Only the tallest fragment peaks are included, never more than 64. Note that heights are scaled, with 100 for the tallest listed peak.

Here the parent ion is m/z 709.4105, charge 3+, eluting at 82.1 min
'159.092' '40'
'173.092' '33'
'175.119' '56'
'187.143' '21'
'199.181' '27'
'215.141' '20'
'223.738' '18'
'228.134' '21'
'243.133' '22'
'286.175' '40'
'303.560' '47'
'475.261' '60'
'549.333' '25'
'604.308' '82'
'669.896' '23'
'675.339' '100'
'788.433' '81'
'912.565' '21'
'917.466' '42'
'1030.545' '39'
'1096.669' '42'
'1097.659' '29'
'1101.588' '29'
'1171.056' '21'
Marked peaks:
  675.34 y6
  604.31 y5
  788.43 y7
  475.26 y4
  175.12 y1
  1096.67 b11
  917.47 y8
  286.18 b3
  1030.55 y9
  173.09 b2
  1101.59 y10
  669.90 b13 2+
  243.13 internal LE
  228.13 internal NL
Suggested sequence: TALLGLTKNLALELAESNVR (99%)
Precursor error: -0.5 ppm
Matched intensity: 71%
Bonds covered: 10 of 19
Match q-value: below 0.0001

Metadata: The sample derives from Bos taurus. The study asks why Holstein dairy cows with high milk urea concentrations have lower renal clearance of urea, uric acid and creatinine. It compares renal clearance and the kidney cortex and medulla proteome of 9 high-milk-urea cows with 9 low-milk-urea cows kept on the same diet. For digestion, trypsin was used. Source instrument: Q Exactive HF.